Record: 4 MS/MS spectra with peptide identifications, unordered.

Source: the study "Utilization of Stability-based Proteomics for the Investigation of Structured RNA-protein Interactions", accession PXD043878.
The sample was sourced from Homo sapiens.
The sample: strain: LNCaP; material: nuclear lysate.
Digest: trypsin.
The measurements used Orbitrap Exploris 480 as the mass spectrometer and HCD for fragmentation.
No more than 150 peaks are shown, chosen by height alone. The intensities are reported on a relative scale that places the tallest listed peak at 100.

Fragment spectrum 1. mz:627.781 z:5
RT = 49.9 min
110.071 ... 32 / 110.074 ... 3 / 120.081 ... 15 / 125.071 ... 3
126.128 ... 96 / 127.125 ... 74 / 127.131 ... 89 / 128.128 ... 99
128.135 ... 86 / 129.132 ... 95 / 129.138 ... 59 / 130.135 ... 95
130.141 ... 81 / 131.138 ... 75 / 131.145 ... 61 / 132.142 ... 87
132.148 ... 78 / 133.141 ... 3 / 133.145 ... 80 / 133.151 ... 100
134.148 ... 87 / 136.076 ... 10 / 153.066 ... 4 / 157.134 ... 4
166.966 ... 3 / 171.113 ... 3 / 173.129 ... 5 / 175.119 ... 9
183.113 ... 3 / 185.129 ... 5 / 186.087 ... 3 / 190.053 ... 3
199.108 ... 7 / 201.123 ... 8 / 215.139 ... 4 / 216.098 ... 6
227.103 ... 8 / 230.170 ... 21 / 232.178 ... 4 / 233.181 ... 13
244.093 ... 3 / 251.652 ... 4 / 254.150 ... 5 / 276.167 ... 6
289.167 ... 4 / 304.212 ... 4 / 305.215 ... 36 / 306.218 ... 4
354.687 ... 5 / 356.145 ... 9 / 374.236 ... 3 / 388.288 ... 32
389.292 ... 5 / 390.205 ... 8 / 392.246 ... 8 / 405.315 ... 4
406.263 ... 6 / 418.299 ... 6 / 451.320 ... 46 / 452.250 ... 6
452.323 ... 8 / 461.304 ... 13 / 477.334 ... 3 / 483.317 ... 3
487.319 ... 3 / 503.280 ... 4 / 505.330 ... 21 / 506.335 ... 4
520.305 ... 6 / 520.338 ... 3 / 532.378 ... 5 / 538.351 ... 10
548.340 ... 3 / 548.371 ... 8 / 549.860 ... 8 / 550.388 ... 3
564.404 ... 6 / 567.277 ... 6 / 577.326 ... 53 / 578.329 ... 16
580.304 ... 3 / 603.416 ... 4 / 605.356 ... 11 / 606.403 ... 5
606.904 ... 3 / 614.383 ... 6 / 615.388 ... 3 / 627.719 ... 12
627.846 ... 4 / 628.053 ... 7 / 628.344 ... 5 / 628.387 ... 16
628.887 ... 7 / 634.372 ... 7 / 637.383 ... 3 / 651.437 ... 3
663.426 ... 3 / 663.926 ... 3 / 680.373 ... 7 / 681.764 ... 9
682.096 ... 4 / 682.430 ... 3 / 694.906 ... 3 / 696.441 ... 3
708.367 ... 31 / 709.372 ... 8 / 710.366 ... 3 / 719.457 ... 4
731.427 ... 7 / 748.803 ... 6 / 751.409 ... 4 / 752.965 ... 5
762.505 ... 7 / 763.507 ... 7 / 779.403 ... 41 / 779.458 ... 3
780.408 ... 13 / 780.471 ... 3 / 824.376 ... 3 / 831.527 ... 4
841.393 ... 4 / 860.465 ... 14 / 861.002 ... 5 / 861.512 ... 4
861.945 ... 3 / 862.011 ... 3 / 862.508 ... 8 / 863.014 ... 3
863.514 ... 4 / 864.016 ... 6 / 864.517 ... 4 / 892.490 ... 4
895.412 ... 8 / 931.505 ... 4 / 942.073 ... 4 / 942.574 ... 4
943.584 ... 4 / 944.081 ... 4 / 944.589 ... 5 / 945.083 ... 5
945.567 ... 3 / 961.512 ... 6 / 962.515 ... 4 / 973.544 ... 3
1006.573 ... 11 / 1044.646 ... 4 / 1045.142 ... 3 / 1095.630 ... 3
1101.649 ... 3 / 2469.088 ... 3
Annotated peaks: y1 +K[+304.2071] (451.32), y4 2+ +SQK[+304.2071] (549.86), y5 2+ +L (606.40), y6 2+ +N (663.43), y10 3+ (681.76), y11 3+ +L (719.46), b1 +[+304.2071]-S (392.25), b2 +Q (520.31), b3 +G (577.33), b4 +M (708.37), b5 +A (779.40), b6 +L (892.49), b2-NH3 (503.28), b7-H2O (961.51), a4 (680.37), a5 (751.41), int. GDK[+304.2071] (605.36), tag ion (305.22), reporter (126.13), reporter (127.13), reporter (127.13), reporter (128.13), reporter (128.14), reporter (129.13), reporter (129.14), reporter (130.14), reporter (130.14), reporter (131.14), reporter (131.15), reporter (132.14), reporter (132.15), reporter (133.14), reporter (133.15), reporter (133.15), reporter (134.15), tag ion isotope (306.22), y1 isotope (452.32), b3 isotope (578.33), y5 2+ isotope (606.90), y6 2+ isotope (663.93), y10 3+ isotope (682.10), y10 3+ 2nd isotope (682.43), b4 isotope (709.37), b5 isotope (780.41), b7-H2O isotope (962.52)
Best hit: [+304.2071]-SQGMALSLGDK[+304.2071]INLSQK[+304.2071]K[+304.2071] (confidence 99%)
PTMs: a TMTpro tag on the N-terminus, a TMTpro tag on K11, a TMTpro tag on K17 and a TMTpro tag on K18
Molecular formula: C113[13C]28H244N28[15N]8O39S
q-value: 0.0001

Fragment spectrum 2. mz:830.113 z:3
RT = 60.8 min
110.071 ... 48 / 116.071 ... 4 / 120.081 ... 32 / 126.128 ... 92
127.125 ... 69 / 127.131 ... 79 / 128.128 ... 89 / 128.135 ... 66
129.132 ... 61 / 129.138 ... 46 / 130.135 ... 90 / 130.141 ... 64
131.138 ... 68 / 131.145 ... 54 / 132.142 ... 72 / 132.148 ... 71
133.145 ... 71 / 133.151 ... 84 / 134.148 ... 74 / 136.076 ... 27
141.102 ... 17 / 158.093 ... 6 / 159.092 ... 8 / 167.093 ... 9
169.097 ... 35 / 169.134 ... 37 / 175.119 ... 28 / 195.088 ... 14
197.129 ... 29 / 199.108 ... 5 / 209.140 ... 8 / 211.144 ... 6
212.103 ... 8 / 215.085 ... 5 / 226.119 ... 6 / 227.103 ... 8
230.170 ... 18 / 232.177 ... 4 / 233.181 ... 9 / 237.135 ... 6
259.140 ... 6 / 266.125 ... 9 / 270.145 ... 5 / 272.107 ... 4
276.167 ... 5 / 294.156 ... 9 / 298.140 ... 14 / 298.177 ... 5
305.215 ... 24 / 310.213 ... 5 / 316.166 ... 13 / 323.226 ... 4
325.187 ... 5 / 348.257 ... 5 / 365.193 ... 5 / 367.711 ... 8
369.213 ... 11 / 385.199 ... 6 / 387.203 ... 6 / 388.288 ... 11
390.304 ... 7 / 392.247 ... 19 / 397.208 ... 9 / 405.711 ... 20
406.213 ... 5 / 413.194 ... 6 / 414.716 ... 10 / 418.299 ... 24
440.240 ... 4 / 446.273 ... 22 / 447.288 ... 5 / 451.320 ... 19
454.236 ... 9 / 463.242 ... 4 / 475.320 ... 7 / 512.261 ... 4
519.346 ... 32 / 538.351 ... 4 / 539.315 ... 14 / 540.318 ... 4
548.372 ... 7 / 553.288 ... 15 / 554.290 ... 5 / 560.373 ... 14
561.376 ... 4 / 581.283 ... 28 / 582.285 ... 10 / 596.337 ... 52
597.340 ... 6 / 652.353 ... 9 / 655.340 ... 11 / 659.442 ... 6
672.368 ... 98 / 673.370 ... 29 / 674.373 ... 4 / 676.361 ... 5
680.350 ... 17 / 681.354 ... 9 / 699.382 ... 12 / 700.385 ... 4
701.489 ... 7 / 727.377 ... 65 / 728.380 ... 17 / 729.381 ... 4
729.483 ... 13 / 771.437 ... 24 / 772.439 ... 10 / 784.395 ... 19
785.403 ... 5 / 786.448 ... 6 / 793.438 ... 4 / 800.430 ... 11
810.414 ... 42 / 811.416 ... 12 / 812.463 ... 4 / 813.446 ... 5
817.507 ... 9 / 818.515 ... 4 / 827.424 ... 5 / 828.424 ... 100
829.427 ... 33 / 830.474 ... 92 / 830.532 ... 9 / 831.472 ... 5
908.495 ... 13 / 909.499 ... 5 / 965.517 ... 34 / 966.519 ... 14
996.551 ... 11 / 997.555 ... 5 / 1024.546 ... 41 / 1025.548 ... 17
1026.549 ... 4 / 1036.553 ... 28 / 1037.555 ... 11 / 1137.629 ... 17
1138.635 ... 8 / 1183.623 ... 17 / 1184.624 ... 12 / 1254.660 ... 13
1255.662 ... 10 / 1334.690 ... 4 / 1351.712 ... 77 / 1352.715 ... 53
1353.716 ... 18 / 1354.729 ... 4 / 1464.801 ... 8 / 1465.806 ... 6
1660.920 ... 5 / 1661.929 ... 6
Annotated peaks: y1 +R (175.12), y2 +T (276.17), y4 +AV (446.27), y6 +PE (672.37), y7 +V (771.44), y8 +H (908.50), y9 +G (965.52), y10 +A (1036.55), y11 +F (1183.62), y12 +A (1254.66), y13 +P (1351.71), y13 2+ (676.36), y14 +L (1464.80), y16 +PV (1660.92), b1 +[+304.2071]-S (392.25), b2 +F (539.32), b3 +G (596.34), b4 +M (727.38), b5 +T (828.42), b7 +PV (1024.55), b8 +L (1137.63), y1-NH3 (158.09), y2-NH3 (259.14), y6-NH3 (655.34), y13-NH3 (1334.69), b5-H2O (810.41), a4 (699.38), a5 (800.43), a7 (996.55), int. PA-CO (141.10), int. GH-CO (167.09), int. PA (169.10), int. PV-CO (169.13), int. GH (195.09), int. PV (197.13), int. TP (199.11), int. HV-CO (209.14), int. LP (211.14), int. PE (227.10), int. HV (237.14), int. AGH (266.13), int. GHV (294.16), int. PEA (298.14), int. TPV (298.18), int. PVL (310.21), int. PAF (316.17), int. AGHV (365.19), int. PAFA (387.20), int. VPEA (397.21), int. FAGH (413.19), int. PAFAGH (581.28), Imm-H (110.07), Imm-F (120.08), tag ion (305.22), reporter (126.13), reporter (127.13), reporter (127.13), reporter (128.13), reporter (128.14), reporter (129.13), reporter (129.14), reporter (130.14), reporter (130.14), reporter (131.14), reporter (131.15), reporter (132.14), reporter (132.15), reporter (133.15), reporter (133.15), reporter (134.15), b2 isotope (540.32), int. PAFAGH isotope (582.29), b3 isotope (597.34), y6 isotope (673.37), y6 2nd isotope (674.37), a4 isotope (700.39), b4 isotope (728.38), b4 2nd isotope (729.38), y7 isotope (772.44), b5-H2O isotope (811.42), b5 isotope (829.43), y8 isotope (909.50), y9 isotope (966.52), a7 isotope (997.56), b7 isotope (1025.55), b7 2nd isotope (1026.55), y10 isotope (1037.56), b8 isotope (1138.64), y11 isotope (1184.62), y12 isotope (1255.66), y13 isotope (1352.72), y13 2nd isotope (1353.72), y13 3rd isotope (1354.73), y14 isotope (1465.81), y16 isotope (1661.93)
Best hit: [+304.2071]-SFGMTPVLPAFAGHVPEAVTR (confidence 99%)
PTMs: a TMTpro tag on the N-terminus
Molecular formula: C108[13C]7H179N27[15N]2O30S
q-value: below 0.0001

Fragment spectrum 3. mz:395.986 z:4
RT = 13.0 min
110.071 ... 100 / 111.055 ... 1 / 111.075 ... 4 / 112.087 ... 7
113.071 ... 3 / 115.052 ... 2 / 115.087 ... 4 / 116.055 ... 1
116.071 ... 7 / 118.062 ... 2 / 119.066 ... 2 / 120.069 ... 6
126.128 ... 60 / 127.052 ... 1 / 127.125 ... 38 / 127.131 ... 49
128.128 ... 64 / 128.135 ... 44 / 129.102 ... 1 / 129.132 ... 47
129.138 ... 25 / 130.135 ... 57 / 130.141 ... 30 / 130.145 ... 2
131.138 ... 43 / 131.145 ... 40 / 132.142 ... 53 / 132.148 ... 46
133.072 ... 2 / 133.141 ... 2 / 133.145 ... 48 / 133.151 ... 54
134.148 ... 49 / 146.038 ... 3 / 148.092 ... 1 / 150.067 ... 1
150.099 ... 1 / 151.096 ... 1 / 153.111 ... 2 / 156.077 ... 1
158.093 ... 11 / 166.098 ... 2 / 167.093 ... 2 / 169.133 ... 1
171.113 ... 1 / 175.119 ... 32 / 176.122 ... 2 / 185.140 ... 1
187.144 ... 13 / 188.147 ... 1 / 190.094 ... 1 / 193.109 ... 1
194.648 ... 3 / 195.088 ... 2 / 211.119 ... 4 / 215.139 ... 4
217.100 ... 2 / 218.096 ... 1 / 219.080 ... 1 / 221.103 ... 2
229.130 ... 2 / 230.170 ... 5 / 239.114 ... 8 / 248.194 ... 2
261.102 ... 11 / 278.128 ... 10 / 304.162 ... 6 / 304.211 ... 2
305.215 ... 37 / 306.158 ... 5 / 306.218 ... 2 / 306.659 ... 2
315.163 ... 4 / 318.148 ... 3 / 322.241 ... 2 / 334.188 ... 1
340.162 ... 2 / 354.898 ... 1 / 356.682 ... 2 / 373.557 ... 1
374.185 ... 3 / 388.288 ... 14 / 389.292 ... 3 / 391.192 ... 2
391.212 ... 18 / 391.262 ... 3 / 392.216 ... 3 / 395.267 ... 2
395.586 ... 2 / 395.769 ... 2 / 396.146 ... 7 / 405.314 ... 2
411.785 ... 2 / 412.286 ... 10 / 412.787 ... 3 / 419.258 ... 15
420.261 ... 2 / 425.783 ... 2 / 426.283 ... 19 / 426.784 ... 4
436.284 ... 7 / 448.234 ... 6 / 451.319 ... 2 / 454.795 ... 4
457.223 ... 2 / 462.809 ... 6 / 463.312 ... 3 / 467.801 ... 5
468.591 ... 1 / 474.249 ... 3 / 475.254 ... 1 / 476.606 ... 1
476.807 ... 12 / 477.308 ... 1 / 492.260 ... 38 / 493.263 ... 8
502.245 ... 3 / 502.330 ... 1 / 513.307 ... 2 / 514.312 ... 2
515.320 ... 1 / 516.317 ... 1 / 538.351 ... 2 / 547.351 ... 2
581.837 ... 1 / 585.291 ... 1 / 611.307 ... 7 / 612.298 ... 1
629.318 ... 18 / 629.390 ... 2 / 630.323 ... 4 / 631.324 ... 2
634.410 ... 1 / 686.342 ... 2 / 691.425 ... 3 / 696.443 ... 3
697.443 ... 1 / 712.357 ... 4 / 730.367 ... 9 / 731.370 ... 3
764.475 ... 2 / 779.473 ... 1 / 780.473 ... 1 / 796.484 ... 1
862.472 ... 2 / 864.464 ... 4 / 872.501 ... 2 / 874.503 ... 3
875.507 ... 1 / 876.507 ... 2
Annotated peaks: y1 +R (175.12), y2 +C (278.13), y3 +L (391.21), y4 +T (492.26), y5 +H (629.32), y5 2+ (315.16), y6 +T (730.37), y7 2+ +K[+304.2071] (581.84), b1 +[+304.2071]-N (419.26), b2 2+ +K[+304.2071] (426.28), b3 2+ +T (476.81), y1-NH3 (158.09), y2-NH3 (261.10), y3-NH3 (374.19), y4-H2O (474.25), y5-H2O (611.31), y5-NH3 (612.30), y5-H2O 2+ (306.16), y6-H2O (712.36), y6-H2O 2+ (356.68), b3-H2O 2+ (467.80), a1 (391.26), int. TL-CO (187.14), int. TH-CO (211.12), int. TL (215.14), int. LC (217.10), int. TH-H2O (221.10), int. TH (239.11), int. TLC (318.15), int. THT (340.16), Imm-H (110.07), Imm-R-NH3 (112.09), tag ion (305.22), reporter (126.13), reporter (127.13), reporter (127.13), reporter (128.13), reporter (128.14), reporter (129.13), reporter (129.14), reporter (130.14), reporter (130.14), reporter (130.15), reporter (131.14), reporter (131.15), reporter (132.14), reporter (132.15), reporter (133.14), reporter (133.15), reporter (133.15), reporter (134.15), Imm-H isotope (111.08), y1 isotope (176.12), int. TL-CO isotope (188.15), tag ion isotope (306.22), y5-H2O 2+ isotope (306.66), y3 isotope (392.22), b1 isotope (420.26), b2 2+ isotope (426.78), y4-H2O isotope (475.25), b3 2+ isotope (477.31), y4 isotope (493.26), y5 isotope (630.32), y5 2nd isotope (631.32), y6 isotope (731.37)
Best hit: [+304.2071]-NK[+304.2071]THTLCR (confidence 99%)
PTMs: a TMTpro tag on the N-terminus and a TMTpro tag on K2
Molecular formula: C55[13C]14H119N17[15N]4O18S
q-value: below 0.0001

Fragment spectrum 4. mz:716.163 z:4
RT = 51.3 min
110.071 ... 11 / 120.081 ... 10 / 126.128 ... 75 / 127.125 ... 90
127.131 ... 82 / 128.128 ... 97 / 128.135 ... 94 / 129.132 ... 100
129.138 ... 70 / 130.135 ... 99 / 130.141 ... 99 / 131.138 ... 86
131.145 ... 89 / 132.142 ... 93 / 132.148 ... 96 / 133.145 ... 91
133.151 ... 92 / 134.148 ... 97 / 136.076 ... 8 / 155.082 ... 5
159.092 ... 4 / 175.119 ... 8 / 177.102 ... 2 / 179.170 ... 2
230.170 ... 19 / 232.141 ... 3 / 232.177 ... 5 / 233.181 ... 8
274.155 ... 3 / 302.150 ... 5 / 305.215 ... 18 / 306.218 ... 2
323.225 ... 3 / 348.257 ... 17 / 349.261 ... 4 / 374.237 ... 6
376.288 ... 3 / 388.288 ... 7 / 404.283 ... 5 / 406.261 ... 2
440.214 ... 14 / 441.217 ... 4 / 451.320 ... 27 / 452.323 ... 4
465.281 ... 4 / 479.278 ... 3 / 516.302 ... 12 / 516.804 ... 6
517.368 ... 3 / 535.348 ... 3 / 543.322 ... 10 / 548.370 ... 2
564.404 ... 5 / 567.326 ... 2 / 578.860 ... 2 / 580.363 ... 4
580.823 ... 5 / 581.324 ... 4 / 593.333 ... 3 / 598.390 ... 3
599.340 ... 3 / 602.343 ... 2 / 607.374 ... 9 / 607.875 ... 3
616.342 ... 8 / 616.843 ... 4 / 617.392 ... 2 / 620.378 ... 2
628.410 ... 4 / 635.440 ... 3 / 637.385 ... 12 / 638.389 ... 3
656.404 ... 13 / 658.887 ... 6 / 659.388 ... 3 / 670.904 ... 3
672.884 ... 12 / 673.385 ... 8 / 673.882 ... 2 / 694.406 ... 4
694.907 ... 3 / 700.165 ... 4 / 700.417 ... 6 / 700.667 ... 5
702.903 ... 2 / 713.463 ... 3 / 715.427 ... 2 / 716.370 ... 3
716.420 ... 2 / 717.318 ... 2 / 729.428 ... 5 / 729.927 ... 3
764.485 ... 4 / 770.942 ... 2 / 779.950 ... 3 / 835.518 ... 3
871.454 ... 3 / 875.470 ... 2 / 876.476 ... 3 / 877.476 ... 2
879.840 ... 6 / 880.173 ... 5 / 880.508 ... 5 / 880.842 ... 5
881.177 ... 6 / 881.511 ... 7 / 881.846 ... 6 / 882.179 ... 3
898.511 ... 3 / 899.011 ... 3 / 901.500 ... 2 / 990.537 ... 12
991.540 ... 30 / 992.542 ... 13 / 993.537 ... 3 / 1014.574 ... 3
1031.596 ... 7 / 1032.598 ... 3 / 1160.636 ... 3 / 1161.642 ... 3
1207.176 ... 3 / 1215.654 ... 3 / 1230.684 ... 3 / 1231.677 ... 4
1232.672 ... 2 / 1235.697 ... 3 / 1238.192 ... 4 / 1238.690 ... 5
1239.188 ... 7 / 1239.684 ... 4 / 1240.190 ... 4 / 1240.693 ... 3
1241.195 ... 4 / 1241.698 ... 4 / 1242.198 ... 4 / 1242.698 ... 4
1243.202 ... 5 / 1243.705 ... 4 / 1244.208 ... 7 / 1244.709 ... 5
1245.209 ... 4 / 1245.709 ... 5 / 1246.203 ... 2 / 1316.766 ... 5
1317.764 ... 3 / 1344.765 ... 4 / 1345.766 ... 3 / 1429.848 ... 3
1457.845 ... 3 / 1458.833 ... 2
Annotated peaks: y1 +K[+304.2071] (451.32), y2 +E (580.36), y3 +G (637.39), y4 2+ +K[+304.2071] (535.35), y5 2+ +S (578.86), y7 2+ +TM[+15.9949] (702.90), b1 +[+304.2071]-V (404.28), b2 +I (517.37), b6 (1031.60), b6 2+ (516.30), b7 +E (1160.64), b7 2+ (580.82), b8 +A (1231.68), b8 2+ (616.34), b9 +L (1344.77), b9 2+ (672.88), b10 +L (1457.85), b10 2+ (729.43), b11 2+ +T (779.95), y7-CH4SO 2+ (670.90), b4-NH3 (713.46), b6-NH3 (1014.57), b11-H2O 2+ (770.94), a1 (376.29), a9 (1316.77), a10 (1429.85), precursor-CH4SO 4+ (700.17), Imm-W (159.09), tag ion (305.22), reporter (126.13), reporter (127.13), reporter (127.13), reporter (128.13), reporter (128.14), reporter (129.13), reporter (129.14), reporter (130.14), reporter (130.14), reporter (131.14), reporter (131.15), reporter (132.14), reporter (132.15), reporter (133.15), reporter (133.15), reporter (134.15), tag ion isotope (306.22), y1 isotope (452.32), b6 2+ isotope (516.80), b7 2+ isotope (581.32), b8 2+ isotope (616.84), y3 isotope (638.39), b9 2+ isotope (673.39), b9 2+ 2nd isotope (673.88), precursor-CH4SO 4+ isotope (700.42), precursor-CH4SO 4+ 2nd isotope (700.67), b10 2+ isotope (729.93), b6 isotope (1032.60), b7 isotope (1161.64), b8 isotope (1232.67), a9 isotope (1317.76), b9 isotope (1345.77)
Best hit: [+304.2071]-VIRGWDEALLTM[+15.9949]SK[+304.2071]GEK[+304.2071] (confidence 99%)
PTMs: a TMTpro tag on the N-terminus, oxidation on M12, a TMTpro tag on K14 and a TMTpro tag on K17
Molecular formula: C109[13C]21H216N26[15N]6O36S
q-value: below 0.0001